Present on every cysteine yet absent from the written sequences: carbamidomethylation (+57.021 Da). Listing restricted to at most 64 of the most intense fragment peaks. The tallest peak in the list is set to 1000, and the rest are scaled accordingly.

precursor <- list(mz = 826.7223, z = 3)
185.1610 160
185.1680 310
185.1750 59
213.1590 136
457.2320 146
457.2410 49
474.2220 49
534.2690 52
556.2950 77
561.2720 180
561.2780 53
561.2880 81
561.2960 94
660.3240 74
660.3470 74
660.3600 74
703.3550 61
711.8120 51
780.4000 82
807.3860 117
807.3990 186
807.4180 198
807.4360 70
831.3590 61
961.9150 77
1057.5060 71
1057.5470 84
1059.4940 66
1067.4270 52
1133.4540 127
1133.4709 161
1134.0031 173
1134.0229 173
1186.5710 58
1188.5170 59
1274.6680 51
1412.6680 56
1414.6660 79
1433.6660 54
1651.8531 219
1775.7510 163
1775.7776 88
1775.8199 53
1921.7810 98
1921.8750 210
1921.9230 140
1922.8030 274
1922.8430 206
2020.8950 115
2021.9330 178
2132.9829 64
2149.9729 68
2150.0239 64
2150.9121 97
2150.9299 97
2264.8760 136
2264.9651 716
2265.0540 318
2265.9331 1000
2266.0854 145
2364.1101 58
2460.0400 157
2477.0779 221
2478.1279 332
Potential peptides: {"LVDEVFNNNPQESYFVSGQNR + a sodium ion in place of a proton (+21.982 Da) (site open)": "strong, 90%"}
Neutral mass: 2477.145 Da
Peak labels:
185.1680,a2
213.1590,b2
457.2320,b4
556.2950,b5
561.2720,y5
660.3470,y6
703.3550,b6
807.4180,y7
831.3590,y14++
961.9150,y16++
1057.5060,y9
1133.4709,y19++
1433.6660,y12
1775.7776,y15
1922.8430,y16
2021.9330,y17
2150.9299,y18
2265.9331,y19
2478.1279,prec

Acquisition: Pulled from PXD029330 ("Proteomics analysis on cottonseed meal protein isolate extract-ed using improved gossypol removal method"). The specimen is from Gossypium hirsutum. The sample: material: cottonseed meal protein isolate; treatment: gossypol removal (phosphoric acid in ethanol). The digest was prepared with trypsin. Analysis was carried out on TripleTOF 6600.